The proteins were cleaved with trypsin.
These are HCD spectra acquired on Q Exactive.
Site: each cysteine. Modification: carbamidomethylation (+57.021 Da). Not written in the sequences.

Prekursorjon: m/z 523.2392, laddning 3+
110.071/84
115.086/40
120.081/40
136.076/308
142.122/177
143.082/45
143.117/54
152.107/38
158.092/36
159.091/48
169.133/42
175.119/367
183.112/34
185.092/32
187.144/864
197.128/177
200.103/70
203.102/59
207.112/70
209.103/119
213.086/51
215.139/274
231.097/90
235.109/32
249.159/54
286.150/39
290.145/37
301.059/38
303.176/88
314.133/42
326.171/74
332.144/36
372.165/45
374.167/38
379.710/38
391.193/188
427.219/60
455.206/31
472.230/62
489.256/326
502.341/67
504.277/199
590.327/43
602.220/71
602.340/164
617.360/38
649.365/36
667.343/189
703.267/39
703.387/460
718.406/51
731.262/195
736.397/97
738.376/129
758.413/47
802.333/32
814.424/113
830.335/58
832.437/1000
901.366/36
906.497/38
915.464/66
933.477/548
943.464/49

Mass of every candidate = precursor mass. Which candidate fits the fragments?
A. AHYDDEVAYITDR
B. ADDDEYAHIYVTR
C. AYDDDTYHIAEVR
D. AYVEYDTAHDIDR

Candidate A. Ion matches (b and y): 12 for A, 1 for B, 2 for C and 3 for D.

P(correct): 0.99
Assignments:
- 175.12: y1
- 136.08: imm Y
- 504.28: y4
- 731.26: b6
- 667.34: y5
- 391.19: y3
- 738.38: y6
- 209.10: b2
- 110.07: imm H
- 602.22: b5
- 830.34: b7
- 372.17: b3
- 703.27: a6
- 374.17: y3-17
- 290.15: y2
- 158.09: y1-17
- 901.37: b8
- 802.33: a7